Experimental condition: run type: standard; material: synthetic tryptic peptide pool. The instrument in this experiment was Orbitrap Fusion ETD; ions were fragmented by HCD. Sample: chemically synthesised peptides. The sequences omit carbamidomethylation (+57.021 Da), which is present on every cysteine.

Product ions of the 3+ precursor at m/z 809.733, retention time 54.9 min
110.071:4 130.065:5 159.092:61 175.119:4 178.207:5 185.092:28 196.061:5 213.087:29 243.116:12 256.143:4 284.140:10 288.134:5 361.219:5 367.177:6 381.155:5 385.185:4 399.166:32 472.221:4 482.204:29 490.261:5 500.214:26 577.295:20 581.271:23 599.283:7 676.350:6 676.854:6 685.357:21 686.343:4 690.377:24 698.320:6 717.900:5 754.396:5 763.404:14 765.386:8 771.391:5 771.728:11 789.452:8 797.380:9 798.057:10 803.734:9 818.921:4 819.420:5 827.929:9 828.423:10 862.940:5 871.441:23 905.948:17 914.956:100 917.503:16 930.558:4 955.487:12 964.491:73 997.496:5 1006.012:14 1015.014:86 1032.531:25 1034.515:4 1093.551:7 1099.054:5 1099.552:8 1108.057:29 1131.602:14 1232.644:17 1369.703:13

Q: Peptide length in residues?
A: Peptide length = 22 residues.

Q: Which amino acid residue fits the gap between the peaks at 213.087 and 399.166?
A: Gap 186.079: tryptophan (W), residue mass 186.079.

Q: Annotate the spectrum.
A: {"110.071": "imm H", "159.092": "imm W", "175.119": "y1", "185.092": "a2", "213.087": "b2", "256.143": "PW-CO internal", "284.140": "PW internal", "288.134": "WT internal", "361.219": "y3", "367.177": "PWT-H2O internal", "381.155": "b3-H2O", "385.185": "PWT internal", "399.166": "b3", "472.221": "a4", "482.204": "b4-H2O", "490.261": "y4", "500.214": "b4", "577.295": "y5", "581.271": "b5-H2O", "599.283": "b5", "676.350": "y12-H2O++", "676.854": "y12-H2O++ M+1", "685.357": "y12++", "690.377": "y6", "754.396": "y14-H2O++", "763.404": "y14++", "771.391": "y21+++", "771.728": "y21+++ M+1", "789.452": "y7", "803.734": "p-H2O+++", "818.921": "y15-H2O++", "819.420": "y15-H2O++ M+1", "827.929": "y15++", "828.423": "y15++ M+1", "871.441": "y16++", "905.948": "y17-H2O++", "914.956": "y17++", "917.503": "y8", "955.487": "y18-H2O++", "964.491": "y18++", "1006.012": "y19-H2O++", "1015.014": "y19++", "1032.531": "y9", "1099.054": "y20-H2O++", "1099.552": "y20-H2O++ M+1", "1108.057": "y20++", "1131.602": "y10", "1232.644": "y11", "1369.703": "y12"}

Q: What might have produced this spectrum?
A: DPWTVSSEGVHTVDQVLSEVSR [0.99]